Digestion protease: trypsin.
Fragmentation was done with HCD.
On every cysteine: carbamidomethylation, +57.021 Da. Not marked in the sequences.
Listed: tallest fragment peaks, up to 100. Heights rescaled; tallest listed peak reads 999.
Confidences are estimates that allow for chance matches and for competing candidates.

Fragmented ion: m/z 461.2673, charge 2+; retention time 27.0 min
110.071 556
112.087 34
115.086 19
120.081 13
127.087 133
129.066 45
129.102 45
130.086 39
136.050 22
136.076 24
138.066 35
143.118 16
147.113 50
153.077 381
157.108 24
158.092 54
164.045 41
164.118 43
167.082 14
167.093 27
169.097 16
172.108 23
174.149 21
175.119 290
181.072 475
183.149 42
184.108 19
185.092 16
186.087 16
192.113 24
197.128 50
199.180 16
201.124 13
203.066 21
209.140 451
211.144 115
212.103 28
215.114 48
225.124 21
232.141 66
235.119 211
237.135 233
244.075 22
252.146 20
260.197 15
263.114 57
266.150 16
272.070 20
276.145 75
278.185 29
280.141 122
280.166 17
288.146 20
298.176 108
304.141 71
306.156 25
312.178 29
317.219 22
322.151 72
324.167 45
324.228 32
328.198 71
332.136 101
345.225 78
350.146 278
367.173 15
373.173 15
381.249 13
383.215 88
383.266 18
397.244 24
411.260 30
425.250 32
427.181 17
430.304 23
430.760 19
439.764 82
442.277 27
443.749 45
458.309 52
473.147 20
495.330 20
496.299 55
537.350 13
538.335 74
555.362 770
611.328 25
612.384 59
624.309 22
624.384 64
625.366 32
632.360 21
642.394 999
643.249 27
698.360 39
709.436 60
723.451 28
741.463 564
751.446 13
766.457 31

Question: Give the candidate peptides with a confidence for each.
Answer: [+43.0058]-HVSPLIGR 0.99

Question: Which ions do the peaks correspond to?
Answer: 175.119 [y1], 232.141 [y2], 345.225 [y3], 458.309 [y4], 555.362 [y5], 278.185 [y5++], 642.394 [y6], 741.463 [y7], 181.072 [b1], 280.141 [b2], 367.173 [b3], 157.108 [y1-H2O], 158.092 [y1-NH3], 215.114 [y2-NH3], 328.198 [y3-NH3], 538.335 [y5-NH3], 624.384 [y6-H2O], 625.366 [y6-NH3], 723.451 [y7-H2O], 153.077 [a1], 252.146 [a2], 167.082 [SP-H2O internal], 183.149 [PL-CO internal], 185.092 [SP internal], 211.144 [PL internal], 280.166 [SPL-H2O internal], 298.176 [SPL internal], 324.228 [PLI internal], 381.249 [PLIG internal], 397.244 [VSPL internal], 411.260 [SPLI internal], 110.071 [imm H], 112.087 [imm R-NH3]

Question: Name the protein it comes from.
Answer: Sideroflexin-1 (SFXN1, Q9H9B4), residues 171 to 178.

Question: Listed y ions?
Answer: y1, y2, y3, y4, y5, y6 and y7.

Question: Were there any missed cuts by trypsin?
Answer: It has none.